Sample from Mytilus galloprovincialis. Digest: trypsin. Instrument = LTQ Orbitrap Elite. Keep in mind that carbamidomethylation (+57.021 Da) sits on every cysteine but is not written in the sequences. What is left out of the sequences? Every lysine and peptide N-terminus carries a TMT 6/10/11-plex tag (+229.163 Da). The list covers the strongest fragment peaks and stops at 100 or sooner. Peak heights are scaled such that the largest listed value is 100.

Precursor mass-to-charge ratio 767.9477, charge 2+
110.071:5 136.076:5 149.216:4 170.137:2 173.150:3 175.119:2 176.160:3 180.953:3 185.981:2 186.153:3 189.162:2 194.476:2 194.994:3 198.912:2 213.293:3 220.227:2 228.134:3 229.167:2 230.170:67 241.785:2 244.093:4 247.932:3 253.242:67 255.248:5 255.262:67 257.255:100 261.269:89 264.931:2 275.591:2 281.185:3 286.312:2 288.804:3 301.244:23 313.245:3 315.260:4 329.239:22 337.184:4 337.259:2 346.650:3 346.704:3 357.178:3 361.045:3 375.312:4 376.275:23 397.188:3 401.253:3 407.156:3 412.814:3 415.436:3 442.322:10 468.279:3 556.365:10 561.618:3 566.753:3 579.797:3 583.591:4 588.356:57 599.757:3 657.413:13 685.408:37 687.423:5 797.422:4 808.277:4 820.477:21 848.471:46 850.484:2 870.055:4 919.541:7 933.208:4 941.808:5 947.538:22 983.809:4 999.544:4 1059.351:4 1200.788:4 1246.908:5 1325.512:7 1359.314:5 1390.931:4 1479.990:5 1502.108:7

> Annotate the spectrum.
  376.275 y1
  588.356 y3
  687.423 y4
  850.484 y5
  329.239 b1
  442.322 b2
  556.365 b3
  685.408 b4
  848.471 b5
  947.538 b6
  301.244 a1
  657.413 a4
  820.477 a5
  919.541 a6
  357.178 internal LNE
  407.156 internal NEY
  136.076 immonium Y
  230.170 tag ion

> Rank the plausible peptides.
VLNEYVPDK, 99%